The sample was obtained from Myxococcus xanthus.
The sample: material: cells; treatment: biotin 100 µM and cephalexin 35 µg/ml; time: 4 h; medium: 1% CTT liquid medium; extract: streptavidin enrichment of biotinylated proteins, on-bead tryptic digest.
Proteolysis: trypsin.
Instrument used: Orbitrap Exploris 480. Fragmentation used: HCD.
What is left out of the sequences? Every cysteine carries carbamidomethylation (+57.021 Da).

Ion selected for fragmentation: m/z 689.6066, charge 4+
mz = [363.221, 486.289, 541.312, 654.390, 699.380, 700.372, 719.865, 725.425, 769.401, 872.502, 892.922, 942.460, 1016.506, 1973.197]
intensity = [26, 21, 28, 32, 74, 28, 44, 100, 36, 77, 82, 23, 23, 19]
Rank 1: RALAELAFVSCVMADTAHLPAEQVR, highly likely, 90%
Formula: C119H195N35O36S2 | Calculated mass: 2754.3945 Da | Error: +1.0 ppm | Intensity explained: 89% | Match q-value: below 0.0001 | Taxon: Myxococcus xanthus | Measured neutral mass: 2754.397 Da
What each peak is:
363.221,b7^2
486.289,b9^2
541.312,b5
654.390,b6
699.380,y6
719.865,y13^2
725.425,b7
769.401,y14^2
872.502,b8
892.922,y16^2
942.460,y17^2